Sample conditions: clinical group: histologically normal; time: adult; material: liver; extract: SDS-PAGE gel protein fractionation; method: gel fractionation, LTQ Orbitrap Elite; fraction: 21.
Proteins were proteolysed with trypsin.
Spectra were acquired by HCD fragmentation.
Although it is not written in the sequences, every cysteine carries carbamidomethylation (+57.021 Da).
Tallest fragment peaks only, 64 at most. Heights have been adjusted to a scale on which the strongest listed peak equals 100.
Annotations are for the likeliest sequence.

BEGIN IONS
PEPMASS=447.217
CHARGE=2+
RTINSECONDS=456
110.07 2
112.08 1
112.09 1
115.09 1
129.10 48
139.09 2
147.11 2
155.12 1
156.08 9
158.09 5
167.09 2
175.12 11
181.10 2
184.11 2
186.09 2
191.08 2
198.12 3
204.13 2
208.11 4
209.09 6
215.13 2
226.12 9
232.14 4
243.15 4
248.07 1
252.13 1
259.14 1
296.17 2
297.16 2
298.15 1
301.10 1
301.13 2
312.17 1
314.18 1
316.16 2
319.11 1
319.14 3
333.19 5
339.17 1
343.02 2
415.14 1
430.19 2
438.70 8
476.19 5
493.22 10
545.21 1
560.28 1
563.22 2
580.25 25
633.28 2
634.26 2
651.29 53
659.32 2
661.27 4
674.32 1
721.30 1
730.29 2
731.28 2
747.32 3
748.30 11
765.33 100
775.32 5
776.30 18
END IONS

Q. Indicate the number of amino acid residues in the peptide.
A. Length: 8 residues.

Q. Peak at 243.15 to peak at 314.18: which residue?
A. The residue matching the gap of 71.03 is alanine (A), residue mass 71.04.

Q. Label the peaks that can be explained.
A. 175.12 is y_1 +R, 333.19 is y_3 +GT, 493.22 is y_4 +C, 580.25 is y_5 +S, 651.29 is y_6 +A, 765.33 is y_7 +N, 243.15 is b_2 +KN, 314.18 is b_3 +A, 158.09 is y_1-NH3, 259.14 is y_2-NH3, 316.16 is y_3-NH3, 476.19 is y_4-NH3, 563.22 is y_5-NH3, 633.28 is y_6-H2O, 634.26 is y_6-NH3, 747.32 is y_7-H2O, 748.30 is y_7-NH3, 226.12 is b_2-NH3, 296.17 is b_3-H2O, 297.16 is b_3-NH3, 438.70 is p-NH3^2, 186.09 is NA internal, 248.07 is SC internal, 301.10 is ASC-H2O internal, 319.11 is ASC internal, 112.09 is immonium R-NH3

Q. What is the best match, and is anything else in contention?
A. KNASCGTR (near certain, 99%)